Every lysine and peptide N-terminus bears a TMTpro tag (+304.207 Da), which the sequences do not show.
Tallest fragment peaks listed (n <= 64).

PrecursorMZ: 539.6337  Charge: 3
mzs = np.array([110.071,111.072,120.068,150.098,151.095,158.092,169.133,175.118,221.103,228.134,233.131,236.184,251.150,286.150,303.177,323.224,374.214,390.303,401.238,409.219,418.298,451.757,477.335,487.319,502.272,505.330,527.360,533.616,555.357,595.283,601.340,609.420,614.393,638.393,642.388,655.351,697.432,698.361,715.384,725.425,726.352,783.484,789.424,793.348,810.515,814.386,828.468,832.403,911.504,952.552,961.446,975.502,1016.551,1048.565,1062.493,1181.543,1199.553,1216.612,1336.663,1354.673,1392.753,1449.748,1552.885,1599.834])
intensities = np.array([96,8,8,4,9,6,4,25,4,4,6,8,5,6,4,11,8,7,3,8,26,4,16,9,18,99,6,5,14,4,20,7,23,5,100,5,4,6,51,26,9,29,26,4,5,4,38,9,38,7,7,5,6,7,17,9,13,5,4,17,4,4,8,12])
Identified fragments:
110.071  immonium H
111.072  immonium H 13C
158.092  y1-NH3
175.118  y1
228.134  IN internal
251.150  LH internal
286.150  y2-NH3
303.177  y2
374.214  y3
409.219  y10+++
451.757  b5++
477.335  a2
487.319  b2-H2O
502.272  y4
505.330  b2
601.340  y5
614.393  a3
642.388  b3
698.361  y6-NH3
715.384  y6
725.425  b4-CH4SO
789.424  b4
828.468  y7
911.504  y8-CH4SO
952.552  b6-CH4SO
975.502  y8
1016.551  b6
1048.565  y9-CH4SO
Best hit: SLHM(+15.99)INVQAQR
Est. probability: 0.98
Mods: oxidation on M4 | Elemental formula: C62[13C]7H118N20[15N]2O20S | Monoisotopic mass: 1615.8789 Da | Error: +0.2 ppm | Bond coverage: 10 of 10 | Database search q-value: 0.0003 | Protein: Nebulin (Neb, A0A571BF58) | Position in protein: 7374-7384 | Observed mass: 1615.879 Da | Residues whose order the peaks leave open: none

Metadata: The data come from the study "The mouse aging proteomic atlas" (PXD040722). Species sampled: Mus musculus. Sample conditions: strain: C57BL/6J; genotype: wild type; mixed in run: ages 6, 15, 24 and 30 months. The enzyme used for digestion was trypsin. Data acquired on Orbitrap Fusion Lumos.